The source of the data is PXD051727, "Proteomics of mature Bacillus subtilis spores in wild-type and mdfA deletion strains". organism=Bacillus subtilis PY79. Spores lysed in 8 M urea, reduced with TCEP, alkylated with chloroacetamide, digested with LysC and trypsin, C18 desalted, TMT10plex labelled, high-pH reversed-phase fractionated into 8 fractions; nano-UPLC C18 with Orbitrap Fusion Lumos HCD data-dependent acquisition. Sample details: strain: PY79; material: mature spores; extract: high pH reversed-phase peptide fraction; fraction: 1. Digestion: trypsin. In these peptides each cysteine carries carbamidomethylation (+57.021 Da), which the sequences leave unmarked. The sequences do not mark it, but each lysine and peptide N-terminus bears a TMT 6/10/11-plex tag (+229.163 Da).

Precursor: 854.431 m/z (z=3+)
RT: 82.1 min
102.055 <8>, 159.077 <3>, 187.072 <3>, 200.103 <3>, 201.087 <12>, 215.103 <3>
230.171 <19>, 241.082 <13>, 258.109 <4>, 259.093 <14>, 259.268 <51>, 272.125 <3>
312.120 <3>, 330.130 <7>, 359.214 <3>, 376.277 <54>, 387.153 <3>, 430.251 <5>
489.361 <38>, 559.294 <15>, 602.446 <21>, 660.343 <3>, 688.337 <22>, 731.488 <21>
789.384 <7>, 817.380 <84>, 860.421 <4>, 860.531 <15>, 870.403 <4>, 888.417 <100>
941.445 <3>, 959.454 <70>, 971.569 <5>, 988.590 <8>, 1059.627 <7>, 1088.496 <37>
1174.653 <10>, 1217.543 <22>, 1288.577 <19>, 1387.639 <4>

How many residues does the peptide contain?
The peptide is 19 residues long.

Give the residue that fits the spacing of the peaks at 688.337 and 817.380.
The spacing of 129.043 matches glutamate (E), whose residue mass is 129.043.

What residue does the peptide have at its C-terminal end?
K = lysine.

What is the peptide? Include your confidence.
EAEEEAAEEAVDAQEELLK [confident, 99%]

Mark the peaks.
- b6, 888.417
- b5, 817.380
- b7, 959.454
- y1, 376.277
- y2, 489.361
- b8, 1088.496
- b9, 1217.543
- b4, 688.337
- y4, 731.488
- y3, 602.446
- intact tag, 230.171
- b10, 1288.577
- y5, 860.531
- b3, 559.294
- internal EE, 259.093
- internal EE-H2O, 241.082
- internal AE, 201.087
- y8, 1174.653
- y6, 988.590
- imm(E), 102.055
- y7, 1059.627
- a5, 789.384
- internal AEE, 330.130
- y6-NH3, 971.569
- b2, 430.251
- internal QE, 258.109
- a6, 860.421
- b11, 1387.639
- b6-H2O, 870.403
- internal AEE-H2O, 312.120
- b1, 359.214
- internal QEE, 387.153
- internal EAA, 272.125
- internal AQ, 200.103
- b7-H2O, 941.445
- internal VD, 215.103
- internal DA, 187.072
- a4, 660.343
- internal DA-CO, 159.077

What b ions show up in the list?
b1, b2, b3, b4, b5, b6, b7, b8, b9, b10 and b11.

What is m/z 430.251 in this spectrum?
m/z 430.251 represents b2, namely the first 2 residues (EA), charge 1+.

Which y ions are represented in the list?
y1, y2, y3, y4, y5, y6, y7 and y8.

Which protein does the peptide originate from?
Large-conductance mechanosensitive channel (mscL, P94585), residues 98 to 116.